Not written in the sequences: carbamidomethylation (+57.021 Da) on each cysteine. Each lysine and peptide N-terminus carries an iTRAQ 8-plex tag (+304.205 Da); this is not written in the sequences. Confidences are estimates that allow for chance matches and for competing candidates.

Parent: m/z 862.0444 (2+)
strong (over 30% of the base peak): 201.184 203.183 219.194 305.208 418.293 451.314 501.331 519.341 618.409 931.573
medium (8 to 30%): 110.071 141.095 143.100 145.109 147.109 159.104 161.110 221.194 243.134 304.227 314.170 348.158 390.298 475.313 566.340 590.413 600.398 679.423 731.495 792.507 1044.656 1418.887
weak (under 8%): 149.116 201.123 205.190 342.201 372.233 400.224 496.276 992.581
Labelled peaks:
y1: 451.314
y2: 566.340
y3: 679.423
y4: 792.507
y6: 992.581
b1: 418.293
b2: 519.341
b3: 618.409
b4: 731.495
b6: 931.573
b7: 1044.656
b2-H2O: 501.331
b3-H2O: 600.398
a1: 390.298
a3: 590.413
TV internal: 201.123
LE internal: 243.134
LEA internal: 314.170
VLE internal: 342.201
cleaved tag: 305.208
Peptide call: ITVLEALLDK, 0.99
Chemical formula: C65[13C]14H139N17[15N]2O22; Theoretical neutral mass: 1722.0752 Da; Precursor error: -0.6 ppm; Explained intensity: 57%; Bonds covered: 8 of 9; Protein match: Phosphoglycerate kinase (PGK1, Q9M7P7); Location: 246-255; Species: Phaeodactylum tricornutum; Precursor neutral mass: 1722.074 Da; Residues whose order the peaks leave open: E5-A6

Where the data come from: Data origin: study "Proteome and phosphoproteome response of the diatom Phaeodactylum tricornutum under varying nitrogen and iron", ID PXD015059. Sample species: Phaeodactylum tricornutum. The sample: material: cells. The proteins underwent trypsin digestion. The instrument used was LTQ Orbitrap Velos.